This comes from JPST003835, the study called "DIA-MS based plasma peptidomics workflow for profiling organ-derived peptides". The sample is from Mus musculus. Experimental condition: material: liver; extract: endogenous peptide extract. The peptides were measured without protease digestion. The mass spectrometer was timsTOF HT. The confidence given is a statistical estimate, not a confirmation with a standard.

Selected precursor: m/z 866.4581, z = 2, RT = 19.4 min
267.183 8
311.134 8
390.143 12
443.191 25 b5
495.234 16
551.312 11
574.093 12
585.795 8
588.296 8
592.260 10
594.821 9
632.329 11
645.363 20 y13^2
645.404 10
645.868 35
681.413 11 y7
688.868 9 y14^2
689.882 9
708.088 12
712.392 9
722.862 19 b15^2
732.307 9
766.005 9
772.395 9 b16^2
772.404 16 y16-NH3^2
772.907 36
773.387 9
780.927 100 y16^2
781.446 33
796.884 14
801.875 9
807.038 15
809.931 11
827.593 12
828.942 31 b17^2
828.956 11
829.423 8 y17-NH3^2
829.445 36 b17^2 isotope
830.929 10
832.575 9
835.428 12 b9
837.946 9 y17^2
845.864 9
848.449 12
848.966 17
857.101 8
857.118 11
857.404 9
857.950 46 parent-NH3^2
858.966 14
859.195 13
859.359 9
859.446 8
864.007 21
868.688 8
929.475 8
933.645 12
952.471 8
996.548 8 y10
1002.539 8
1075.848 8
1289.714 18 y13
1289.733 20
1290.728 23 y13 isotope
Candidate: GNPSSPPVVDTAHGKVLG (99%)
PTMs: none
Theoretical neutral mass: 1730.8951 Da
Error: +3.8 ppm
Backbone bonds with an ion: 10 of 17
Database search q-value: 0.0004
Source protein: Carboxylesterase 1F (Ces1f, Q91WU0)
Location: 18-35
Precursor neutral mass: 1730.902 Da
Stretches of unproven order: P3-S4, P6-V8, D10-T11, A12-K15